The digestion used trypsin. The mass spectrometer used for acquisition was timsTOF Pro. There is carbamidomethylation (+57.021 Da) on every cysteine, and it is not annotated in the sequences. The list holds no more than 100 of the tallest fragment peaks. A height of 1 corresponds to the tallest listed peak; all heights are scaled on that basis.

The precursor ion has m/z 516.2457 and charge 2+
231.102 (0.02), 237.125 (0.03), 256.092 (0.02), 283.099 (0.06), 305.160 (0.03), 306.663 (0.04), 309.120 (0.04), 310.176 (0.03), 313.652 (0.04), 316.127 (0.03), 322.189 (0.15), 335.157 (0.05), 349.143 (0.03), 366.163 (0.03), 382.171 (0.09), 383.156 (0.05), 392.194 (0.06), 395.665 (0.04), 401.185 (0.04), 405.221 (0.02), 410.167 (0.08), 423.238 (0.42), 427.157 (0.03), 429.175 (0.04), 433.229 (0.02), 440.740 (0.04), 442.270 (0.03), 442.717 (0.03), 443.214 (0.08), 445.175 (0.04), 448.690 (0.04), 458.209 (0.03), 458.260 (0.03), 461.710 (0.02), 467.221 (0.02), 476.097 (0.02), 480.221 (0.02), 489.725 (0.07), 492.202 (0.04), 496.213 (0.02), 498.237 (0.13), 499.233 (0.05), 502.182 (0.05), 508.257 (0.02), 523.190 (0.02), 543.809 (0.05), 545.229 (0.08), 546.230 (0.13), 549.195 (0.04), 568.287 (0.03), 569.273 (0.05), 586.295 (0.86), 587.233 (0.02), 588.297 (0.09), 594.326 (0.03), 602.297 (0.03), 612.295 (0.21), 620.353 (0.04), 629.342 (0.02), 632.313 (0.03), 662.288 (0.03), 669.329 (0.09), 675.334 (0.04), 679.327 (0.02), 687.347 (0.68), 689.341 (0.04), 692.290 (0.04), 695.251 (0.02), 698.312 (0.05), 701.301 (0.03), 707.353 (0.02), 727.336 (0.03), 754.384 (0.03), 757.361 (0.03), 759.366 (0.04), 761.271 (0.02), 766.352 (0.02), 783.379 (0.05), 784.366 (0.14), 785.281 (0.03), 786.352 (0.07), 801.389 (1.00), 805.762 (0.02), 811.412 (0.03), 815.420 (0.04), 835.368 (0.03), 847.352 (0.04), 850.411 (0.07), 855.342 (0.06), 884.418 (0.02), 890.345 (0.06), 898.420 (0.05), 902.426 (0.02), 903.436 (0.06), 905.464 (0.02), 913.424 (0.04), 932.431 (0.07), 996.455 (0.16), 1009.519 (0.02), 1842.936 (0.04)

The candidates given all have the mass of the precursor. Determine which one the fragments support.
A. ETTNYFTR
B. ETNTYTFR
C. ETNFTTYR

ETNTYTFR, choice B. b and y ions matched to peaks: 5 for A, 7 for B and 5 for C.

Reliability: firm, 99%
Annotated peaks:
  231.102 b2+
  305.160 y2-NH3+
  322.189 y2+
  392.194 y6-H2O++
  405.221 y3-H2O+
  423.238 y3+
  442.717 y7-H2O++
  443.214 y7-NH3++
  568.287 y4-H2O+
  569.273 y4-NH3+
  586.295 y4+
  669.329 y5-H2O+
  687.347 y5+
  692.290 b6-H2O+
  783.379 y6-H2O+
  784.366 y6-NH3+
  801.389 y6+
  884.418 y7-H2O+
  902.426 y7+